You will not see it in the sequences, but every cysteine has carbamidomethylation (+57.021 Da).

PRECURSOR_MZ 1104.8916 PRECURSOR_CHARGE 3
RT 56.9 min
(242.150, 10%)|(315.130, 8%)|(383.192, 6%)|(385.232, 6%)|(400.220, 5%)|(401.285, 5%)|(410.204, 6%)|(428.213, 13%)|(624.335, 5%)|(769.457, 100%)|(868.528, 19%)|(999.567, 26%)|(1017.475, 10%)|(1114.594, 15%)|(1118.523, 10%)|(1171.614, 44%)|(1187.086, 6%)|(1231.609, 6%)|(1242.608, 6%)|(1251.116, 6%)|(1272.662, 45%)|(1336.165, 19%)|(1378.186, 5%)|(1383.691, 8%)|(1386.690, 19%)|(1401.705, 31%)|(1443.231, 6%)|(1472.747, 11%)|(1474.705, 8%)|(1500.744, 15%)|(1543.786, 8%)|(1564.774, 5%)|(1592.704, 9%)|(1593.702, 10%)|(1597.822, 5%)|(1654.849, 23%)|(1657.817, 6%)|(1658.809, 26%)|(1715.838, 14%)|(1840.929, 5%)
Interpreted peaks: 401.29 = y3 +LLR; 769.46 = y7; 385.23 = y7 2+; 868.53 = y8 +V; 999.57 = y9 +M; 1114.59 = y10 +D; 1171.61 = y11 +G; 1272.66 = y12 +T; 1401.71 = y13 +E; 1597.82 = y15 +PV; 1654.85 = y16 +G; 1840.93 = y18 +AD; 1187.09 = y22 2+; 1251.12 = y23 2+ +Q; 1336.17 = y25 2+ +GL; 1386.69 = y26 2+ +T; 1443.23 = y27 2+ +L; 1564.77 = y30 2+ +GAD; 242.15 = b3 +LAG; 428.21 = b5 +AD; 1472.75 = b14; 1543.79 = b15 +A; 1658.81 = b16 +D; 1715.84 = b17 +G; 1383.69 = y13-H2O; 1242.61 = y23-NH3 2+; 1378.19 = y26-NH3 2+; 410.20 = b5-H2O; 624.34 = b7-H2O; 400.22 = a5; 315.13 = int. AGAD; 383.19 = int. GPVE
Peptide candidates:
1. LAGADLTGLQNRFDADGPVETGDMVPAAELLR	99%
Formula: C142H230N40O49S | Theoretical neutral mass: 3311.6456 Da | Precursor error: +2.2 ppm | Cleavages seen: 19 of 31 | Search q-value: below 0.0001 | Taxon: Frankia alni | Residues whose order the peaks leave open: L1-A2, A4-D5, G8-L9, N11-D14, P18-V19, P26-E29, L30-R32

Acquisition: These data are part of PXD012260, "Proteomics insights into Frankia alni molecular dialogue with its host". The sample material stems from Frankia alni ACN14a. Experimental condition: strain: ACN14a. Peptides were produced with trypsin as the protease. MS used: Q Exactive.